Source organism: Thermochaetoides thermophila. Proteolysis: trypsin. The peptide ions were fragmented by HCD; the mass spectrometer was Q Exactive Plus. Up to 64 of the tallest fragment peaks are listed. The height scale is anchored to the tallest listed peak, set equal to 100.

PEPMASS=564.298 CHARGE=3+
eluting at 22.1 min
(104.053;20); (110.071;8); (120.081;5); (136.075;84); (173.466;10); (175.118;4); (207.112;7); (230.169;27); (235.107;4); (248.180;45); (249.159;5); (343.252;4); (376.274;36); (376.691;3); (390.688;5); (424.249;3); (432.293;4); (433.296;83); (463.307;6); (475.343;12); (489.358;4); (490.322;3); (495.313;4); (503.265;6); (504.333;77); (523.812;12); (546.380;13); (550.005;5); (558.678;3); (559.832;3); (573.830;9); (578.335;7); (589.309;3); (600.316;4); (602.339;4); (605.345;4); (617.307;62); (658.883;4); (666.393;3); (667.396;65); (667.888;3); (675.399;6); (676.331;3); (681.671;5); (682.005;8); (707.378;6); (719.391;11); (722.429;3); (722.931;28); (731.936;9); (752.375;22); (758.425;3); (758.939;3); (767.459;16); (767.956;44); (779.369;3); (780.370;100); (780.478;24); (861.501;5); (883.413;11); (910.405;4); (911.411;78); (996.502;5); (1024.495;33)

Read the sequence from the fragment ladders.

The precursor at m/z 564.298 with charge 3+ has a neutral mass of 1689.872 Da.

y series, read from the C-terminus, starting from water plus a proton (19.018):
y1 376.274: +357.256 = K(+229.16)
y2 433.296: +57.022 = G
y3 504.333: +71.037 = A
y4 667.396: +163.063 = Y
y5 780.478: +113.082 = L/I
From the last y ion to the intact peptide (MH+): 910.40 = a stretch of undetermined residues

The b series goes from the N-terminus, and its starting value is a proton (1.007):
b ion 503.265: +502.258 = a mass that would fit C(+57.02) + L/I, or S + W, after taking off the terminal +229.16
b ion 617.307: +114.042 = N
b ion 780.370: +163.063 = Y
b ion 911.411: +131.041 = M
b ion 1024.495: +113.084 = L/I

What the steps support is (502.258 Da)NYMLYAGK[TMT6plex]; they leave the rest open. I and L are not distinguished.

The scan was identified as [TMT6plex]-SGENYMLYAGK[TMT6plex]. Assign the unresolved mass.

- [TMT6plex]-SGE: calculated 502.259, observed 502.258
The whole peptide comes to 1689.880 Da, against 1689.872 measured.

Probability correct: 99%
Assigned peaks: 104.053 is M immonium; 136.075 is Y immonium; 207.112 is internal YA-28; 230.169 is cleaved tag; 235.107 is internal YA; 376.274 is y1; 433.296 is y2; 503.265 is b3; 504.333 is y3; 589.309 is a4; 617.307 is b4; 667.396 is y4; 752.375 is a5; 780.370 is b5; 780.478 is y5; 883.413 is a6; 911.411 is b6; 996.502 is a7; 1024.495 is b7